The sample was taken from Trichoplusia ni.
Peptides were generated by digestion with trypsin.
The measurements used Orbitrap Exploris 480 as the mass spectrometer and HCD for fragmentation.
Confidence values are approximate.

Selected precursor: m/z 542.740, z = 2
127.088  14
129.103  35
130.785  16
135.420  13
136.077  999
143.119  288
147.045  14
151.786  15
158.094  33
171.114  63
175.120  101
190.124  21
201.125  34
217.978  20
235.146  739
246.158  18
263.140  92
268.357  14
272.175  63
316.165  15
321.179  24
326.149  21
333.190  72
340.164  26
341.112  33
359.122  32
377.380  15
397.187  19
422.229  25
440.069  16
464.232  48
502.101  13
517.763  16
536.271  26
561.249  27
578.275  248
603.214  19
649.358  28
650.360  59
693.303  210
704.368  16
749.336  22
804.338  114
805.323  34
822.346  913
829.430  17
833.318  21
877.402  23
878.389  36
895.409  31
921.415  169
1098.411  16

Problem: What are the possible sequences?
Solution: {"YVEDNMSAR": 0.99}

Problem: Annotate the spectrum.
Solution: 136.077: immonium Y, 158.094: y1-NH3, 175.120: y1, 235.146: a2, 246.158: y2, 263.140: b2, 316.165: y3-NH3, 333.190: y3, 341.112: internal EDN-H2O, 359.122: internal EDN, 464.232: y4, 561.249: y5-NH3, 578.275: y5, 693.303: y6, 804.338: y7-H2O, 805.323: y7-NH3, 822.346: y7, 921.415: y8

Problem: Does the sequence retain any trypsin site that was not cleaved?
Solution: Zero.

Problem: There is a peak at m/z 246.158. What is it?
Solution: Peak at m/z 246.158, assigned y2: the last 2 residues (AR), charge 1+.